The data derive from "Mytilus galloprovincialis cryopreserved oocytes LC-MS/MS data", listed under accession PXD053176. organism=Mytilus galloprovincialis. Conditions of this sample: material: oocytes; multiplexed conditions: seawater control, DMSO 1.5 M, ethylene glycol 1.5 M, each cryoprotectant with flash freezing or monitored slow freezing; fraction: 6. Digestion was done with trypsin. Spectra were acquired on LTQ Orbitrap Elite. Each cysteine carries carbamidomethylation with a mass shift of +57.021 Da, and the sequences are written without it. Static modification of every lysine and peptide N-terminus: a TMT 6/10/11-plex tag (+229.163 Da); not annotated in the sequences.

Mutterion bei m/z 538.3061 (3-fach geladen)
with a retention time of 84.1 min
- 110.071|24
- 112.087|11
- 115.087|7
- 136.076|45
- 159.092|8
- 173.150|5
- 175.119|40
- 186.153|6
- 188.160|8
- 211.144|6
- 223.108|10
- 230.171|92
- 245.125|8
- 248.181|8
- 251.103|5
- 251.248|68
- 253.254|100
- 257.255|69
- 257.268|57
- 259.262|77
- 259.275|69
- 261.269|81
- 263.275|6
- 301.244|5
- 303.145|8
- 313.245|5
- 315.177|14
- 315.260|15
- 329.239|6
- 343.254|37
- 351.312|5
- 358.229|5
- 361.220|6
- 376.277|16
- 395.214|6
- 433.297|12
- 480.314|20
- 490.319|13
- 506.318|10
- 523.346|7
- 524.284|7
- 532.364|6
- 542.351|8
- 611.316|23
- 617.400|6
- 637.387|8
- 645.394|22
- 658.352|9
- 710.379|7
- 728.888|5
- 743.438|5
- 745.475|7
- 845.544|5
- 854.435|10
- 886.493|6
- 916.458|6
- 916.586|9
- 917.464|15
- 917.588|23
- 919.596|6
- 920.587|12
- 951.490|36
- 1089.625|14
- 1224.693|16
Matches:
  LYRPGSVSYVSR | 0.99
PTMs: only the fixed ones; Mass error: +1.8 ppm; Matched intensity: 31%; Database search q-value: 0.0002; Protein's organism: Mytilus galloprovincialis; Order taken from the database: G5-S6, V10-S11
Peak assignments:
- 110.071|24 [unknown]
- 112.087|11 [immonium R-17]
- 115.087|7 [unknown]
- 136.076|45 [immonium Y]
- 159.092|8 [unknown]
- 173.150|5 [unknown]
- 175.119|40 [y1]
- 186.153|6 [unknown]
- 188.160|8 [unknown]
- 211.144|6 [unknown]
- 223.108|10 [unknown]
- 230.171|92 [cleaved tag]
- 245.125|8 [y2-17]
- 248.181|8 [unknown]
- 251.103|5 [unknown]
- 251.248|68 [unknown]
- 253.254|100 [unknown]
- 257.255|69 [unknown]
- 257.268|57 [unknown]
- 259.262|77 [unknown]
- 259.275|69 [unknown]
- 261.269|81 [unknown]
- 263.275|6 [unknown]
- 301.244|5 [unknown]
- 303.145|8 [unknown]
- 313.245|5 [unknown]
- 315.177|14 [unknown]
- 315.260|15 [a1]
- 329.239|6 [unknown]
- 343.254|37 [b1]
- 351.312|5 [unknown]
- 358.229|5 [unknown]
- 361.220|6 [y3]
- 376.277|16 [unknown]
- 395.214|6 [unknown]
- 433.297|12 [unknown]
- 480.314|20 [unknown]
- 490.319|13 [unknown]
- 506.318|10 [b2]
- 523.346|7 [unknown]
- 524.284|7 [y4]
- 532.364|6 [unknown]
- 542.351|8 [unknown]
- 611.316|23 [y5]
- 617.400|6 [unknown]
- 637.387|8 [unknown]
- 645.394|22 [b3-17]
- 658.352|9 [unknown]
- 710.379|7 [y6]
- 728.888|5 [unknown]
- 743.438|5 [unknown]
- 745.475|7 [unknown]
- 845.544|5 [unknown]
- 854.435|10 [y8]
- 886.493|6 [b6-17]
- 916.458|6 [unknown]
- 916.586|9 [unknown]
- 917.464|15 [unknown]
- 917.588|23 [unknown]
- 919.596|6 [unknown]
- 920.587|12 [unknown]
- 951.490|36 [y9]
- 1089.625|14 [b8]
- 1224.693|16 [unknown]